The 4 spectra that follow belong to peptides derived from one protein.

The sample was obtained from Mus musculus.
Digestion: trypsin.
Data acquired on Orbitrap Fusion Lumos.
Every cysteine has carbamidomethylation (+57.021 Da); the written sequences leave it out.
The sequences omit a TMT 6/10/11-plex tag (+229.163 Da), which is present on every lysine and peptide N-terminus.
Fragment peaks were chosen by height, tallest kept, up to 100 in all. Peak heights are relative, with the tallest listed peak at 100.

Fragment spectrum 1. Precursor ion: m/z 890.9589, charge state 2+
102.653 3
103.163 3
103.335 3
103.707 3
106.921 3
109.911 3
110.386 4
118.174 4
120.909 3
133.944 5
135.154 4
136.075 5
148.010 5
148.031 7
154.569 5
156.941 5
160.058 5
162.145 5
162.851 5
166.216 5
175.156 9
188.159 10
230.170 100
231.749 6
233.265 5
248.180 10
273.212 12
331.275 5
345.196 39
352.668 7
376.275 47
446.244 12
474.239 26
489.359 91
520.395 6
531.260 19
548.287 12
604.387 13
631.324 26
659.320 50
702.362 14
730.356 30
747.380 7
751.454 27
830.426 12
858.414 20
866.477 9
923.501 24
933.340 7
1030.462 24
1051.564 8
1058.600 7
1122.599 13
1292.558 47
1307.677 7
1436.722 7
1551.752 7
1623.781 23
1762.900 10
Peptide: DEGQAQGDFDIK (0.99)
Ion assignments:
mz,ion
230.170,tag ion
345.196,b1
376.275,y1
446.244,a2
474.239,b2
489.359,y2
531.260,b3
604.387,y3
631.324,a4
659.320,b4
702.362,a5
730.356,b5
751.454,y4
858.414,b6
866.477,y5
923.501,y6
1030.462,b8
1051.564,y7
1122.599,y8
1292.558,b10
1307.677,y10
1436.722,y11

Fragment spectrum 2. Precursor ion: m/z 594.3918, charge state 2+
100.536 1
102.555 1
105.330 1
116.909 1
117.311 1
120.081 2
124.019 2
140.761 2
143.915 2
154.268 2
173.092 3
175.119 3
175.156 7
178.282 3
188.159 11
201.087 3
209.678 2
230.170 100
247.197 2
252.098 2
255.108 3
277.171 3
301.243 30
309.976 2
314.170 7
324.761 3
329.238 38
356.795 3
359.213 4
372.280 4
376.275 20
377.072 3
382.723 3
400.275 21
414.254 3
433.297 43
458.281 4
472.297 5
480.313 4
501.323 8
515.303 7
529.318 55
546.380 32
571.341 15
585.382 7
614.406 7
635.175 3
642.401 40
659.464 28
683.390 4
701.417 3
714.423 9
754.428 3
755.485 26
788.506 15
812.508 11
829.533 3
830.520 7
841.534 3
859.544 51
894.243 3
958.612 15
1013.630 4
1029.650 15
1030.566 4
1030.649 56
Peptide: VAELLGK (0.99)
Ion assignments:
mz,ion
173.092,int. AE-CO
201.087,int. AE
230.170,tag ion
301.243,a1
314.170,int. AEL
329.238,b1
372.280,a2
376.275,y1
400.275,b2
433.297,y2
501.323,a3
529.318,b3
546.380,y3
585.382,prec-H2O++
614.406,a4
642.401,b4
659.464,y4
755.485,b5
788.506,y5
812.508,b6
841.534,y6-H2O
859.544,y6

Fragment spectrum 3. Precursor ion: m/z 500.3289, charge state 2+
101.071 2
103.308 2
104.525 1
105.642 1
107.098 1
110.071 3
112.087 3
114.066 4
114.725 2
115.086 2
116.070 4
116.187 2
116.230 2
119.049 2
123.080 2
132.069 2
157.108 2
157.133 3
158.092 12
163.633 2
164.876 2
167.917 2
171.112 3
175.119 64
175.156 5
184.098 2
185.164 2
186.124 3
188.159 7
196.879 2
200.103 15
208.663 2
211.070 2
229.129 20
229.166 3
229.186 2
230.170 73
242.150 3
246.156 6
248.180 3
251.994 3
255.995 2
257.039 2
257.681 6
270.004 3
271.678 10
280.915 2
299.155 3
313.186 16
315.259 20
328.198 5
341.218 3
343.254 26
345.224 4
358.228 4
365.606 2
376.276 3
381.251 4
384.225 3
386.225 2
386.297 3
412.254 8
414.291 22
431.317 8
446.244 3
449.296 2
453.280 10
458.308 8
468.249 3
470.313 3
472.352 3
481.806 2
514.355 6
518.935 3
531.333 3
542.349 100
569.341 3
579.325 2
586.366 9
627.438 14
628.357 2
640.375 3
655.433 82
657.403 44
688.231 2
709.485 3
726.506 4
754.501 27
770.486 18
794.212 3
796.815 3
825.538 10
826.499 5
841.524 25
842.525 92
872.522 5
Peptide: IAQLVAR (0.99)
Ion assignments:
mz,ion
101.071,imm(Q)
112.087,imm(R-NH3)
157.108,y1-H2O
158.092,y1-NH3
171.112,int. VA
175.119,y1
200.103,int. AQ
229.129,y2-NH3
230.170,tag ion
242.150,int. QL
246.156,y2
313.186,int. AQL
315.259,a1
328.198,y3-NH3
341.218,int. QLV
343.254,b1
345.224,y3
386.297,a2
412.254,int. AQLV
414.291,b2
458.308,y4
514.355,a3
542.349,b3
569.341,y5-NH3
586.366,y5
627.438,a4
640.375,y6-NH3
655.433,b4
657.403,y6
726.506,a5
754.501,b5
825.538,b6

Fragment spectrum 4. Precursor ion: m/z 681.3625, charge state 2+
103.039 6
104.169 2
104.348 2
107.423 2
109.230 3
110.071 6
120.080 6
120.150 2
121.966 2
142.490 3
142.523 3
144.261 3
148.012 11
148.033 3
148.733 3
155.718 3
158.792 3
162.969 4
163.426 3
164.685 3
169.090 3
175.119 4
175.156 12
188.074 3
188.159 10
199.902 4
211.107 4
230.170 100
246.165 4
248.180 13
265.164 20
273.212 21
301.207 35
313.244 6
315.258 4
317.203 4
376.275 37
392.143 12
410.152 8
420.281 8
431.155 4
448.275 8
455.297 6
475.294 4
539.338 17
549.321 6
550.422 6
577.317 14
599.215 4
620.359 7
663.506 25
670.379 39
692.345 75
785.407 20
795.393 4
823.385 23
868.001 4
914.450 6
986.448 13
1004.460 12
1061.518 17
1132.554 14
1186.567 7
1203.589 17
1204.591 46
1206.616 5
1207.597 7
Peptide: AFEDMYK (0.99)
Ion assignments:
mz,ion
120.080,imm(F)
230.170,tag ion
273.212,a1
301.207,b1
376.275,y1
392.143,int. FED
420.281,a2
448.275,b2
539.338,y2
549.321,a3
577.317,b3
670.379,y3
692.345,b4
785.407,y4
795.393,a5
823.385,b5
914.450,y5
986.448,b6
1061.518,y6

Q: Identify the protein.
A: Tudor domain-containing protein 7 (Tdrd7, Q8K1H1).

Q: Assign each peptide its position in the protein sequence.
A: IAQLVAR (83-89), VAELLGK (333-339), AFEDMYK (352-358), DEGQAQGDFDIK (404-415).

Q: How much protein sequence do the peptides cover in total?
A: Residues covered: 33; residues in the protein: 1086; coverage: 3%.